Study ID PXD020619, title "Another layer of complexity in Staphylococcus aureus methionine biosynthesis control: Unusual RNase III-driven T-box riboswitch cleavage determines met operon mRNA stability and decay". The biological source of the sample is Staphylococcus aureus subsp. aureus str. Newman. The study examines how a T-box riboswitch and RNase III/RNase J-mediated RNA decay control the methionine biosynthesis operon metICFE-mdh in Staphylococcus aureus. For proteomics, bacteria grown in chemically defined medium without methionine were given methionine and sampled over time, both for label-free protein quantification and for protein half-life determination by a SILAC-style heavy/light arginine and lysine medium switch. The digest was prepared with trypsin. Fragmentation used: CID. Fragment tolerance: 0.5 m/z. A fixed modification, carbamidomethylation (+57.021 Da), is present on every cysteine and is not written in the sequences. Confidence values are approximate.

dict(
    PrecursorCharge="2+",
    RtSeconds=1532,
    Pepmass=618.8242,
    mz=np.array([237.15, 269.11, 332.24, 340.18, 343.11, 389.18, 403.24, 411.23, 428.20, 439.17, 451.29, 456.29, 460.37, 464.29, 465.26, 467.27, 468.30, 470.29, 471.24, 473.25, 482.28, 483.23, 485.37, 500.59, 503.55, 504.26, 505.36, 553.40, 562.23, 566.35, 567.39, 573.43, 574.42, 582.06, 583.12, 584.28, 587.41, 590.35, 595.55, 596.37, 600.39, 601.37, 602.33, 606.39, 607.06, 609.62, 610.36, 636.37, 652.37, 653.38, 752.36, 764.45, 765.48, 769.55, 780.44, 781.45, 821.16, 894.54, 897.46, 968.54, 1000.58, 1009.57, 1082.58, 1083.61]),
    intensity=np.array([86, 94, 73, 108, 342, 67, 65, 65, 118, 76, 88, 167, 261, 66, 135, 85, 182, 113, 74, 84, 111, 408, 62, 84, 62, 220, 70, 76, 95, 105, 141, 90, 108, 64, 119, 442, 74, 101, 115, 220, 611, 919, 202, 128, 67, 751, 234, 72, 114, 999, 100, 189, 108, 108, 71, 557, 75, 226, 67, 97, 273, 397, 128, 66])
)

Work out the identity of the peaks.
269.11 [y2] | 340.18 [y3] | 468.30 [y4] | 596.37 [y5] | 653.38 [y6] | 781.45 [y7] | 894.54 [y8] | 1009.57 [y9] | 562.23 [y10 2+] | 343.11 [b3] | 456.29 [b4] | 584.28 [b5] | 769.55 [b7] | 897.46 [b8] | 968.54 [b9] | 1082.58 [b10] | 451.29 [y4-NH3] | 636.37 [y6-NH3] | 764.45 [y7-NH3] | 553.40 [y10-H2O 2+] | 439.17 [b4-NH3] | 566.35 [b5-H2O] | 567.39 [b5-NH3] | 752.36 [b7-NH3] | 428.20 [a4] | 609.62 [prec-H2O 2+] | 765.48 [y7-NH3 isotope] | 1083.61 [b10 isotope]

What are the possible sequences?
1. LNDLQGQQANK[+8.0142]	0.99

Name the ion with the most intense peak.
The peak at m/z 653.38 is y6: the last 6 residues (GQQANK), charge 1+.